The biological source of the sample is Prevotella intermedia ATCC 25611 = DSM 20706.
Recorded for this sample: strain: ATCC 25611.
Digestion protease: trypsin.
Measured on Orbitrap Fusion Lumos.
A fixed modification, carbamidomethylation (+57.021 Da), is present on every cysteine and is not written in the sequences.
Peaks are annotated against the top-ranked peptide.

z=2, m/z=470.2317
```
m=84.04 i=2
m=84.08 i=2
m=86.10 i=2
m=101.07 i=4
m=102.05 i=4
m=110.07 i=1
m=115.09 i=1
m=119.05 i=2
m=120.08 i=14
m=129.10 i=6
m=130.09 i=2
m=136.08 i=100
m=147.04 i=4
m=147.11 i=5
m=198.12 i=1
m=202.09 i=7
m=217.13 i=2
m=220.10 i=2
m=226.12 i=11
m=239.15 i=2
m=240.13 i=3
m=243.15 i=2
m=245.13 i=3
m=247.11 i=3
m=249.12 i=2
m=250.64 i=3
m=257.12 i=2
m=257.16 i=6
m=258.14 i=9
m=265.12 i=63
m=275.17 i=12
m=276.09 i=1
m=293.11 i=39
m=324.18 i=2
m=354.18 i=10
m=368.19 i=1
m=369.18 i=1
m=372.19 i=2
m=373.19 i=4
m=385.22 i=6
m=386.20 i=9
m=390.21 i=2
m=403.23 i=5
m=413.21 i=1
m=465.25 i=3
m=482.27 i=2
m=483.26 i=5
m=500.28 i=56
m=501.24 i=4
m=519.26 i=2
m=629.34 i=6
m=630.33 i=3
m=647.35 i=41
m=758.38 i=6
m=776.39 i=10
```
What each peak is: 147.11 is y(1), 275.17 is y(2), 403.23 is y(3), 500.28 is y(4), 250.64 is y(4)^2+, 647.35 is y(5), 324.18 is y(5)^2+, 776.39 is y(6), 293.11 is b(2), 129.10 is y(1)-18, 130.09 is y(1)-17, 257.16 is y(2)-18, 258.14 is y(2)-17, 385.22 is y(3)-18, 386.20 is y(3)-17, 482.27 is y(4)-18, 483.26 is y(4)-17, 758.38 is y(6)-18, 265.12 is a(2), 198.12 is int(PQ-28), 217.13 is int(FP-28), 226.12 is int(PQ), 245.13 is int(FP), 257.12 is int(QQ), 354.18 is int(PQQ), 373.19 is int(FPQ), 501.24 is int(FPQQ), 84.04 is immonium E-18, 84.08 is immonium K-17, 101.07 is immonium Q, 102.05 is immonium E, 120.08 is immonium F, 136.08 is immonium Y
Peptide: YEFPQQK, 99%
Calculated monoisotopic mass: 938.4498 Da
Precursor mass error: -1.0 ppm
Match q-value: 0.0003